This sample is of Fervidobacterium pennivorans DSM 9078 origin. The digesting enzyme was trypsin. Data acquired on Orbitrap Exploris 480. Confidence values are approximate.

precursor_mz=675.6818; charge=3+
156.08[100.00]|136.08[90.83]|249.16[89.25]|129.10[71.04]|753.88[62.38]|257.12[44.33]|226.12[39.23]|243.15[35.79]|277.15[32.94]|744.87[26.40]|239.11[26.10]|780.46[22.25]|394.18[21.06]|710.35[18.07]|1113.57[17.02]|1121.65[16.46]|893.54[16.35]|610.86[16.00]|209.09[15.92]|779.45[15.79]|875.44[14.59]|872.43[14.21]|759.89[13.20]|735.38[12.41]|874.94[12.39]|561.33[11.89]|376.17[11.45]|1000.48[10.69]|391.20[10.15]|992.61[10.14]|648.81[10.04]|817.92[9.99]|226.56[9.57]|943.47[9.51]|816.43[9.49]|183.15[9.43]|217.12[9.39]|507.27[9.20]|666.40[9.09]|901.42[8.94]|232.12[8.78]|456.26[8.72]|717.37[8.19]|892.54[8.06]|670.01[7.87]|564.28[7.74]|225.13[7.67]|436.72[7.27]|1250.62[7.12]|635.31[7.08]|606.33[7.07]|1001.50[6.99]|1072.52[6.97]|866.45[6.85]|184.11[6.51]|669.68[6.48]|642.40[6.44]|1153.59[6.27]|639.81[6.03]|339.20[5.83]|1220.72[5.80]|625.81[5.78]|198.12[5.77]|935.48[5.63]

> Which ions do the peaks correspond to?
156.08,y1 +H
257.12,y2 +T
394.18,y3 +H
507.27,y4 +I
606.33,y5 +V
735.38,y6 +E
872.43,y7 +H
436.72,y7++
943.47,y8 +A
1072.52,y9 +E
648.81,y11++ +SH
753.88,y13++ +PL
817.92,y14++ +K
874.94,y15++ +N
277.15,b2 +YL
391.20,b3 +N
1153.59,b10
710.35,b12++ +HE
759.89,b13++ +V
816.43,b14++ +I
935.48,b16++ +HT
239.11,y2-H2O
376.17,y3-H2O
717.37,y6-H2O
639.81,y11-H2O++
744.87,y13-H2O++
249.16,a2
669.68,prec-H2O+++
670.01,prec-NH3+++
243.15,NK internal
564.28,PLSHE internal
635.31,PLSHEA internal
136.08,immonium Y
875.44,y15++ isotope

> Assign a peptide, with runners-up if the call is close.
YLNKPLSHEAHEVIHTH [high]

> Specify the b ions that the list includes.
b2, b3, b10, b12, b13, b14 and b16.

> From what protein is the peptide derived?
Hydrogenase, Fe-only (Ferpe_0862, H9UBT3), residues 538 to 554.

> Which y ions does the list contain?
y1, y2, y3, y4, y5, y6, y7, y8, y9, y11, y13, y14 and y15.

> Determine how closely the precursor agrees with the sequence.
A theoretical m/z of 675.6815 puts the error at +0.4 ppm.